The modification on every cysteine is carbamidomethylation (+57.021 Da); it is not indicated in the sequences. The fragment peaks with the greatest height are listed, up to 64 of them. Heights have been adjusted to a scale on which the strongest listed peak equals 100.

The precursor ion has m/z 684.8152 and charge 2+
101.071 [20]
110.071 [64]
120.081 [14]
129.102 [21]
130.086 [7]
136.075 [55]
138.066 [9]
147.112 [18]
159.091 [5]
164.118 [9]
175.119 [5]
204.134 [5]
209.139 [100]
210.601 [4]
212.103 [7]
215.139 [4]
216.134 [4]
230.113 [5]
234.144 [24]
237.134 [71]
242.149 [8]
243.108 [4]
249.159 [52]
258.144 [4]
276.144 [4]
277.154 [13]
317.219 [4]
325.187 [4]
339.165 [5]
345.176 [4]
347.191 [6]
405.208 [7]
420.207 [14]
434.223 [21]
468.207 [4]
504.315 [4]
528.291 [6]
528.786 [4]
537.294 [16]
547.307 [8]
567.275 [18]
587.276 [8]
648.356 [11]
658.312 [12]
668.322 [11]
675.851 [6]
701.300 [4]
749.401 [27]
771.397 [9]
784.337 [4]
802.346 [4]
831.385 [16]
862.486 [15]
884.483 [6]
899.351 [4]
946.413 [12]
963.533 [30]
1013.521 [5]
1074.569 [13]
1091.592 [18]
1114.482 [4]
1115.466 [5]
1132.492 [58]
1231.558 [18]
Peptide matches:
* HVWDYTFGESK [high, 99%]
Formula: C64H85N15O19
Calculated mass: 1367.6146 Da
Precursor error: +0.9 ppm
Share of listed intensity explained: 58%
Cleavages seen: 9 of 10
Source protein: Actin-related protein 2 (LOC116289565, A0A6P8HB76)
Location: 87-97
Observed mass: 1367.616 Da
Annotated peaks:
mz,ion
147.112,y1
234.144,y2
420.207,y4
567.275,y5
668.322,y6
831.385,y7
946.413,y8
1132.492,y9
1231.558,y10
237.134,b2
701.300,b5
802.346,b6
129.102,y1-H2O
130.086,y1-NH3
216.134,y2-H2O
345.176,y3-H2O
1114.482,y9-H2O
1115.466,y9-NH3
784.337,b6-H2O
209.139,a2
110.071,imm H
120.081,imm F
136.075,imm Y
159.091,imm W
Another precursor seems to contribute: YLQTLTTISAEK, 2+, precursor 684.37. Ions: b2 277.154, y3 347.191, b3 405.208, y4 434.223, y5 547.307, y6 648.356, y7 749.401, y8 862.486, y9 963.533, y10 1091.592

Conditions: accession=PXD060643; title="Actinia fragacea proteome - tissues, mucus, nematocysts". Organism: Actinia fragacea. Sample details: material: nematocysts; extract: SDT buffer protein extract, trypsin digest. Proteolysis was carried out with trypsin. The instrument was Q Exactive HF.